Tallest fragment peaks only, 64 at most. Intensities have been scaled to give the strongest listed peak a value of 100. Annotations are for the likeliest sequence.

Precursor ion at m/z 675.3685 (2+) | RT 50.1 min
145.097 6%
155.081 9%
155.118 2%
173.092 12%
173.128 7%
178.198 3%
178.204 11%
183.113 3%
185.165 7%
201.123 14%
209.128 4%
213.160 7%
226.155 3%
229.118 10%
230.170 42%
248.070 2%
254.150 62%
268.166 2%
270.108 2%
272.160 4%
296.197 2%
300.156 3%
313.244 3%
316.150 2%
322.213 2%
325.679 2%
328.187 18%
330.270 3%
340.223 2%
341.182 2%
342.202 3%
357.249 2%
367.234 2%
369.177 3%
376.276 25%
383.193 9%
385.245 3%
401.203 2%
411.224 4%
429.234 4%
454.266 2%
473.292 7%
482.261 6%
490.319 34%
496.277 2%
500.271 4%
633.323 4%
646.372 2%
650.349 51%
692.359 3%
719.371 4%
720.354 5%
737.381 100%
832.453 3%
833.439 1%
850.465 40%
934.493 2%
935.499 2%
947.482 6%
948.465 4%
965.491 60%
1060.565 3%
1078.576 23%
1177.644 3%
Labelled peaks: 737.38 -> y4+; 254.15 -> b3-H2O+; 965.49 -> y6+; 650.35 -> y3+; 230.17 -> tag ion; 850.47 -> y5+; 490.32 -> y2+; 376.28 -> y1+; 1078.58 -> y7+; 328.19 -> internal VLD; 201.12 -> internal TV; 173.09 -> b2+; 229.12 -> internal LD; 155.08 -> b2-H2O+; 185.17 -> internal VL-CO; 173.13 -> internal TV-CO; 473.29 -> y2-NH3+; 213.16 -> internal VL; 482.26 -> b5-H2O+; 145.10 -> a2+; 947.48 -> y6-H2O+; 720.35 -> y4-NH3+; 948.47 -> y6-NH3+; 719.37 -> y4-H2O+; 272.16 -> b3+; 633.32 -> y3-NH3+; 429.23 -> internal TVLD; 500.27 -> b5+; 1060.57 -> y7-H2O+; 832.45 -> y5-H2O+; 385.25 -> b4+; 342.20 -> internal LDL; 183.11 -> internal TV-H2O; 1177.64 -> y8+; 316.15 -> internal DLS; 357.25 -> a4+; 248.07 -> internal SC[Carbamidomethyl]; 367.23 -> b4-H2O+; 833.44 -> y5-NH3+
Call: ATVLDLSC[Carbamidomethyl]NK[TMT6plex] (confidence 99%)
Modified residues: carbamidomethylation on C8 and a TMT 6/10/11-plex tag on K10
Molecular formula: C54[13C]4H101N14[15N]O19S
Calculated mass: 1348.7223 Da
Mass error: +0.1 ppm
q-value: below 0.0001
Protein match: Leucine-rich repeat-containing protein 59 (Lrrc59, Q922Q8)
Organism: Mus musculus
Measured neutral mass: 1348.722 Da
Residues the ladder does not order: A1-T2

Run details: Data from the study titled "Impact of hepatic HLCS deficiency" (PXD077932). organism=Mus musculus. Experimental condition: run type: fraction series; material: liver; genotype: Hlcs floxed; time: 24 h fasted; tmt mix: eGFP-injected control and iCre-injected Hlcs liver knockout; fraction: 15. Proteolysis was carried out with trypsin. For these measurements the instrument was Orbitrap Fusion Lumos and fragmentation was done by HCD.